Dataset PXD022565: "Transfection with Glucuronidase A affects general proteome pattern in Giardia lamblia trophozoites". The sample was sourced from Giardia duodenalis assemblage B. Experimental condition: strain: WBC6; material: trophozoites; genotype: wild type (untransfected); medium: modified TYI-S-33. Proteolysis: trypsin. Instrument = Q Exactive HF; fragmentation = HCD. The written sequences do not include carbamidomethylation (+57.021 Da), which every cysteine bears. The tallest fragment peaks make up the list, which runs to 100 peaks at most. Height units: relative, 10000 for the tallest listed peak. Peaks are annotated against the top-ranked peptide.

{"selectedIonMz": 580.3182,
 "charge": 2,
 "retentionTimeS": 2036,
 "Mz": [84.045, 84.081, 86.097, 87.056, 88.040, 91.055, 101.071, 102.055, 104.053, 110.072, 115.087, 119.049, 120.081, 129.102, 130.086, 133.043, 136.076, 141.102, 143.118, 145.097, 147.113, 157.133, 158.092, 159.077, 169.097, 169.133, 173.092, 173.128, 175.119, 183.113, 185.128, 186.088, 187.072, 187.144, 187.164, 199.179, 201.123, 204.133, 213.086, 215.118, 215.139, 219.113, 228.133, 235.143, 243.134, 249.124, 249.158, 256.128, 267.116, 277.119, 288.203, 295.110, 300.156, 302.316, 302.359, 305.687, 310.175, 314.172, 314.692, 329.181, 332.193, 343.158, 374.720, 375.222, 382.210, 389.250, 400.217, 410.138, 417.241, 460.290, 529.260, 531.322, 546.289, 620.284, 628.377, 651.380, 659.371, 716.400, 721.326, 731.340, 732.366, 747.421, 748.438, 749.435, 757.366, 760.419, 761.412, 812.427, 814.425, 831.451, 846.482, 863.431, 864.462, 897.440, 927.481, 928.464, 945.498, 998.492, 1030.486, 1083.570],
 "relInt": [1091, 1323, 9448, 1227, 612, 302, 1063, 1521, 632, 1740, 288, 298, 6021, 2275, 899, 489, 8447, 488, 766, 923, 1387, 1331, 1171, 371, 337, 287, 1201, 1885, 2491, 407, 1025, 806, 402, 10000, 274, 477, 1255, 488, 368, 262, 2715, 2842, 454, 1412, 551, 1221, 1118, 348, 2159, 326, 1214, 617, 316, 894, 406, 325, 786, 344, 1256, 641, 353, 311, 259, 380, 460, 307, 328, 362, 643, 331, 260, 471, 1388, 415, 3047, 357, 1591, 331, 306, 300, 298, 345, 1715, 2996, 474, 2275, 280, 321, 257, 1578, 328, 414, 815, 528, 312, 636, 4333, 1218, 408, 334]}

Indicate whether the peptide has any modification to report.
No.

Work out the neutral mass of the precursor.
The value is 1158.622 Da, the product of (m/z − 1.00728) and 2.

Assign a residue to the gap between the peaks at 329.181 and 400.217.
Difference 71.036, in line with alanine (A) (residue mass 71.037).

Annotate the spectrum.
{"y1 +R": 175.119, "y2 +L": 288.203, "y3 +E": 417.241, "y4 +E": 546.289, "y5 +I": 659.371, "y6 +T": 760.419, "y7 +A": 831.451, "y8 +N": 945.498, "b2 +TL": 215.139, "b3 +N": 329.181, "b4 +A": 400.217, "y1-NH3": 158.092, "y4-NH3": 529.260, "y7-NH3": 814.425, "y8-H2O": 927.481, "y8-NH3": 928.464, "b4-H2O": 382.210, "a2": 187.144, "immonium E-H2O": 84.045, "immonium L/I": 86.097, "immonium N": 87.056, "immonium E": 102.055}

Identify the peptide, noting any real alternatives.
TLNATIEELR 0.99
Likely interfering peptide: IRLENADEGIPATAIR/3 at m/z 580.32, with y4 460.290, y5 531.322, y6 628.377, b7 812.427, b9 998.492